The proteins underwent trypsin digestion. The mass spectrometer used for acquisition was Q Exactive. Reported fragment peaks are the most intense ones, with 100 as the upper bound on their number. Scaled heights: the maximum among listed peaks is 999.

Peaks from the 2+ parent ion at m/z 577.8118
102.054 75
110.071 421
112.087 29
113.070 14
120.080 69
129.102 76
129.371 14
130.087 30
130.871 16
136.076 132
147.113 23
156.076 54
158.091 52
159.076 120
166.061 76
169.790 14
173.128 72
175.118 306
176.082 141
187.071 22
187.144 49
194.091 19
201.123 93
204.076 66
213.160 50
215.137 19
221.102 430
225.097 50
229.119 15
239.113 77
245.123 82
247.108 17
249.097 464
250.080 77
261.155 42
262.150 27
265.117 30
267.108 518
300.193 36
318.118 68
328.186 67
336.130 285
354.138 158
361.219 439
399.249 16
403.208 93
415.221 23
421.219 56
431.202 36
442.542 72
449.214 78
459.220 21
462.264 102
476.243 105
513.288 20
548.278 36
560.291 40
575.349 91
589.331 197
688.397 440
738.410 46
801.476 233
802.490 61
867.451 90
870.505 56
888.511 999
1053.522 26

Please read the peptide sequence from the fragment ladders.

A neutral mass of 1153.609 Da follows from the precursor at m/z 577.8118 with charge 2+.

The y series is read from the C-terminus and starts from water plus a proton (19.018):
y1 175.118: +156.100 = R
y2 262.150: +87.032 = S
y3 361.219: +99.069 = V
y4 476.243: +115.024 = D
y5 589.331: +113.088 = L/I
y6 688.397: +99.066 = V
y7 801.476: +113.079 = L/I
y8 888.511: +87.035 = S
Step from the final y ion to the whole peptide (MH+): 266.11 = a mass that would fit E + H

For the b series, read from the N-terminus and start from a proton (1.007):
b2 267.108: +266.101 = a mass that would fit E + H
b3 354.138: +87.030 = S

From these steps alone: (266.101 Da)SLVLDVSR. Read L as L or I.

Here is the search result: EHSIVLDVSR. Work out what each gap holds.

EH accounts for the 266.101 gap (calc. 266.102).
Total: 1153.609 Da calculated, 1153.609 Da from the precursor.

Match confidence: very high
Fragment matches: 102.054 a_1; 110.071 immonium H; 112.087 immonium R-NH3; 158.091 y_1-NH3; 173.128 int(SI-CO); 175.118 y_1; 201.123 int(SI); 213.160 int(IV); 225.097 int(HS); 229.119 int(LD); 239.113 a_2; 245.123 y_2-NH3; 249.097 b_2-H2O; 262.150 y_2; 267.108 b_2; 300.193 int(SIV); 328.186 int(VLD); 336.130 b_3-H2O; 354.138 b_3; 361.219 y_3; 449.214 b_4-H2O; 459.220 y_4-NH3; 476.243 y_4; 513.288 y_9++; 548.278 b_5-H2O; 589.331 y_5; 688.397 y_6; 801.476 y_7; 870.505 y_8-H2O; 888.511 y_8
Probably mixed in: TGEEYISTVR, charge 2, m/z 577.79; its peaks: 159.076 b_2; 462.264 y_4; 575.349 y_5; 738.410 y_6; 867.451 y_7; 1053.522 y_9